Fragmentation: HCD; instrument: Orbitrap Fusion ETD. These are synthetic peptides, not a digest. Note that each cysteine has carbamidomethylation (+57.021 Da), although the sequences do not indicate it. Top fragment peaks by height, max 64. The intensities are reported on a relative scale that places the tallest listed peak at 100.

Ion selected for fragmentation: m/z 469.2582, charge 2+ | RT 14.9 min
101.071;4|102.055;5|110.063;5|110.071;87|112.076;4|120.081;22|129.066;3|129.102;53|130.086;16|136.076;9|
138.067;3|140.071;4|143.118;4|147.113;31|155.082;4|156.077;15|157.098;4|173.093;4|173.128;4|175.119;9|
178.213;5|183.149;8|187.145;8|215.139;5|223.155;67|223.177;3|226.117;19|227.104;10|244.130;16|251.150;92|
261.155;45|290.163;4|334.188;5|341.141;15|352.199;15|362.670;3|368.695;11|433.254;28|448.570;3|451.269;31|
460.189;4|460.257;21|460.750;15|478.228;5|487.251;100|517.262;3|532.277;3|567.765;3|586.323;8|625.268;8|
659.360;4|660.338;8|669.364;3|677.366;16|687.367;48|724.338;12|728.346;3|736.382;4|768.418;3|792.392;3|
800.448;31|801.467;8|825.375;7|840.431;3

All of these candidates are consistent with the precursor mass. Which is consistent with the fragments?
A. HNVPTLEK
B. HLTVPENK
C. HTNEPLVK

B
b and y ions that find a matching peak: 2 for A, 11 for B and 2 for C.

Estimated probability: 0.99
Fragment ions: y1 at 147.113; y2 at 261.155; y4 at 487.251; y4(2+) at 244.130; y5 at 586.323; y6 at 687.367; y7 at 800.448; b2 at 251.150; b3 at 352.199; b4 at 451.269; b6 at 677.366; y1-H2O at 129.102; y1-NH3 at 130.086; y6-H2O at 669.364; b3-H2O at 334.188; b4-H2O at 433.254; b6-H2O at 659.360; a2 at 223.155; precursor-H2O(2+) at 460.257; precursor-NH3(2+) at 460.750; internal LT-CO at 187.145; internal LT at 215.139; internal PE at 227.104; internal PEN at 341.141; E immonium at 102.055; H immonium at 110.071